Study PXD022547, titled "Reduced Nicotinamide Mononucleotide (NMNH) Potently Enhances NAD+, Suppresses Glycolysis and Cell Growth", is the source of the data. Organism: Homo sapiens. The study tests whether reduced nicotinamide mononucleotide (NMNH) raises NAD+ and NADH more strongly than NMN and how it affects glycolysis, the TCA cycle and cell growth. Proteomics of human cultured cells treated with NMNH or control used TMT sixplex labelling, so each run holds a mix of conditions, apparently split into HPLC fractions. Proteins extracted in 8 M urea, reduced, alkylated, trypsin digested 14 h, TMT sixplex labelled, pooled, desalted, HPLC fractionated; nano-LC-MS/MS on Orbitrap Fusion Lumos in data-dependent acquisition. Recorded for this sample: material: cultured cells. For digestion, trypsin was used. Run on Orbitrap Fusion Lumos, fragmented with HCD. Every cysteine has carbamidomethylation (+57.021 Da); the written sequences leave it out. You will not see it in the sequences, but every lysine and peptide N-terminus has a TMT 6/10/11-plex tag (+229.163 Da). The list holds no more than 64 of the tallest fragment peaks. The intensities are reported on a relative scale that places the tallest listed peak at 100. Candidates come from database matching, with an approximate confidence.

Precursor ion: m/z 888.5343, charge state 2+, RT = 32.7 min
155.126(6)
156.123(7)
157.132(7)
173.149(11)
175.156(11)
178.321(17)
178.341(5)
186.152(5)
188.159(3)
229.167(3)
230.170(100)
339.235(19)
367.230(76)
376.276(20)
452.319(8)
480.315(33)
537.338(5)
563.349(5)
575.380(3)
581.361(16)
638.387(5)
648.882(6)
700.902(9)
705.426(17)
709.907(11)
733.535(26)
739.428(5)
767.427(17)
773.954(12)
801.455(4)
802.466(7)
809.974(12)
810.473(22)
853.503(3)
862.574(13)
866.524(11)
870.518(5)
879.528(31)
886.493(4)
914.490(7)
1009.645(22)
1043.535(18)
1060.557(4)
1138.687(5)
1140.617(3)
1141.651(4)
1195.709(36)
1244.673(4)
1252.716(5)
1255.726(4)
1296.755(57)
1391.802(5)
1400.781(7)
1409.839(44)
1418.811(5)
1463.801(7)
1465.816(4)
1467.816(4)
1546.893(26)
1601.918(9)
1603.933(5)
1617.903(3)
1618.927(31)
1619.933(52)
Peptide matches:
1) HLTGEFEKK (99%)
Modified residues: only the fixed ones; Molecular formula: C73[13C]12H137N16[15N]3O21; Precursor mass error: -0.5 ppm; Neutral mass: 1775.054 Da
Matched peaks:
- intact tag, 230.170
- a1, 339.235
- b1, 367.230
- y1, 376.276
- a2, 452.319
- b2, 480.315
- b3-H2O, 563.349
- b3, 581.361
- b4, 638.387
- y7^2, 648.882
- b8^2, 700.902
- y8^2, 705.426
- y2, 733.535
- a5, 739.428
- b5, 767.427
- y3, 862.574
- parent-H2O^2, 879.528
- a6, 886.493
- b6, 914.490
- y4, 1009.645
- b7, 1043.535
- y5, 1138.687
- y6, 1195.709
- y7, 1296.755
- b8, 1400.781
- y8, 1409.839